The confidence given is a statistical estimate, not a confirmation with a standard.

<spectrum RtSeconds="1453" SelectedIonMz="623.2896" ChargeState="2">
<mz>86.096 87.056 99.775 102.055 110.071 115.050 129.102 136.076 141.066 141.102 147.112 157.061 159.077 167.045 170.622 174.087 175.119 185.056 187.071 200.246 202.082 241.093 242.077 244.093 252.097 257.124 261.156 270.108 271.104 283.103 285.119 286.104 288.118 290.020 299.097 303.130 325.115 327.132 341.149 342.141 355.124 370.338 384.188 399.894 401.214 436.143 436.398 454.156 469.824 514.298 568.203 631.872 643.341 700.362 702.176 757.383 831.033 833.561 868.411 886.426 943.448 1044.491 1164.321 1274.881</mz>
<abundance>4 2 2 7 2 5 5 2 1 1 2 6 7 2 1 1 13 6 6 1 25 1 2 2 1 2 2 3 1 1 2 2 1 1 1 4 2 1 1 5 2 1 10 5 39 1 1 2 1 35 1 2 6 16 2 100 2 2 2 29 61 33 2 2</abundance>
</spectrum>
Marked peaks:
* 86.10 = immonium L/I
* 87.06 = immonium N
* 102.06 = immonium E
* 115.05 = internal GG
* 141.07 = internal TG-H2O
* 159.08 = internal TG
* 174.09 = a2
* 175.12 = y1
* 185.06 = b2-NH3
* 187.07 = internal GE
* 202.08 = b2
* 244.09 = internal GEG
* 270.11 = internal TGE-H2O
* 285.12 = b3-H2O
* 286.10 = b3-NH3
* 288.12 = internal TGE
* 303.13 = b3
* 342.14 = b4-H2O
* 384.19 = y3-NH3
* 401.21 = y3
* 514.30 = y4
* 643.34 = y5
* 700.36 = y6
* 757.38 = y7
* 868.41 = y8-H2O
* 886.43 = y8
* 943.45 = y9
* 1044.49 = y10
Hits:
* SNTGEGGELPER | 99%
PTMs: none; Intensity explained: 86%; Cleavages seen: 9 of 11; Order taken from the database: S1-N2, P10-E11

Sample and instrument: organism=Schistosoma mansoni. Experimental condition: material: esophageal fragment; time: adult, 45 days after mouse infection. Proteins were cut into peptides with trypsin.